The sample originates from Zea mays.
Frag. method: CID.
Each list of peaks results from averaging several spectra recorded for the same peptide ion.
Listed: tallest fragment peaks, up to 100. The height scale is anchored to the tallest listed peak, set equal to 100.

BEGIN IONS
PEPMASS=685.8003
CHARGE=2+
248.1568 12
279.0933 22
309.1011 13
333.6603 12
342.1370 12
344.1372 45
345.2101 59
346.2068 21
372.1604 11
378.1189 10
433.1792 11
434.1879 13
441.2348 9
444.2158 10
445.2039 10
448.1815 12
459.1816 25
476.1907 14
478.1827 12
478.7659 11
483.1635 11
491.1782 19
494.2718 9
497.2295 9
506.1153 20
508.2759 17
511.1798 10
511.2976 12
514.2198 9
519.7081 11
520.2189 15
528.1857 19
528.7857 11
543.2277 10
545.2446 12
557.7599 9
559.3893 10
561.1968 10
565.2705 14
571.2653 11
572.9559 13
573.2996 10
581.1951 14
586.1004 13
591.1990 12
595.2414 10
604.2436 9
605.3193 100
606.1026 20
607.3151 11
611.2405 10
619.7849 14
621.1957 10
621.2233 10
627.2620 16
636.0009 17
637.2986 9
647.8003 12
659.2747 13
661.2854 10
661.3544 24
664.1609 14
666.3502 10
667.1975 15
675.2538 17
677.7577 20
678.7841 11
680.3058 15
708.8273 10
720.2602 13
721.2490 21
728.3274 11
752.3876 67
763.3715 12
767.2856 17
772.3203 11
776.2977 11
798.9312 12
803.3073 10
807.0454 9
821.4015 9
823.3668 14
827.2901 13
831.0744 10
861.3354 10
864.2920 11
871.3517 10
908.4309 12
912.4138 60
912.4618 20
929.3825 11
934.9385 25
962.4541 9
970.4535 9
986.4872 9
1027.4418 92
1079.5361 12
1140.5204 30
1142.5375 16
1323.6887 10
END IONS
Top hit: DDIDC[+57.0215]FPYPTK (99%)
Calculated monoisotopic mass: 1369.5860 Da
Intensity explained: 30%
Bond coverage: 8 of 10
Peak assignments: y2 248.1568 | b3 344.1372 | y3 345.2101 | y4 508.2759 | y8^2 514.2198 | y5 605.3193 | y6 752.3876 | y7 912.4138 | y8 1027.4418 | y9 1140.5204